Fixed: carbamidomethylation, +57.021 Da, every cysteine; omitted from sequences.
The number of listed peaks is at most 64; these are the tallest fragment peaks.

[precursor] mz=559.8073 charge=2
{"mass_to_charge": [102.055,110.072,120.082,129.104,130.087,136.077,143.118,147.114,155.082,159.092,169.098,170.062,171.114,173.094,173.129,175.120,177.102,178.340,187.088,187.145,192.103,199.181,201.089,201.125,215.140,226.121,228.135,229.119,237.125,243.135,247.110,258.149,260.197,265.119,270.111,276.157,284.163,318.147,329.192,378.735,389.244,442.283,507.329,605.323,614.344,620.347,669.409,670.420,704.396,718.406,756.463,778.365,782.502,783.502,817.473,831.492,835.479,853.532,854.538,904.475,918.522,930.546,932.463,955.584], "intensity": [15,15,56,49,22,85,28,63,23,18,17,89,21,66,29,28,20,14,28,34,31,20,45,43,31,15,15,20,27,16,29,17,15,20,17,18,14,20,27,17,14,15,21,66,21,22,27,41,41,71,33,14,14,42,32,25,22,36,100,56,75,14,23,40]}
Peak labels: 147.114 [y1]; 276.157 [y2]; 389.244 [y3]; 605.323 [y5]; 718.406 [y6]; 831.492 [y7]; 918.522 [y8]; 201.089 [b2]; 129.104 [y1-H2O]; 130.087 [y1-NH3]; 258.149 [y2-H2O]; 270.111 [b3-H2O]; 173.094 [a2]; 102.055 [E immonium]
Peptide: AESLISQ[+0.9840]LEK
Match probability: 98%
PTMs: deamidation on Q7
Chemical formula: C48H83N11O19
Monoisotopic mass: 1117.5867 Da
Precursor mass error: +11.9 ppm
Explained intensity: 28%
Backbone bonds with an ion: 7 of 9
Neutral mass: 1117.600 Da

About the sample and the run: Protease used: trypsin. Recorded with HCD fragmentation (instrument: Orbitrap Fusion Lumos).